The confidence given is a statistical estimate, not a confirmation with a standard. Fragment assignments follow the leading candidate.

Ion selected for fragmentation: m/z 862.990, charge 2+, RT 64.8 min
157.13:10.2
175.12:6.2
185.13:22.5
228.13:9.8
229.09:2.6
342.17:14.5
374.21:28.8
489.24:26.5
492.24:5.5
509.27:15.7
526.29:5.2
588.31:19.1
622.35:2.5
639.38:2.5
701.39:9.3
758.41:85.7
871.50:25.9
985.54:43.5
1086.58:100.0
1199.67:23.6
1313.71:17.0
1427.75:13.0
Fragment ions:
m/z 175.12: y1+
m/z 374.21: y3+
m/z 1086.58: y10+
m/z 1199.67: y11+
m/z 1313.71: y12+
m/z 1427.75: y13+
m/z 185.13: b2+
m/z 526.29: b5+
m/z 639.38: b6+
m/z 509.27: b5-NH3+
m/z 622.35: b6-NH3+
m/z 157.13: a2+
m/z 228.13: int. LN
m/z 229.09: int. NN
m/z 342.17: int. LNN
Leading candidate: ALLNNLSNLGLVEQAR
Confidence in the match: 0.90
Runners-up: nothing close
Modified residues: none; Backbone bonds with an ion: 7 of 15; Order not shown by the fragments: A1-L2, S7-E13, Q14-A15

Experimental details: The proteins had been digested by trypsin. Tandem mass spectra were obtained on Q Exactive.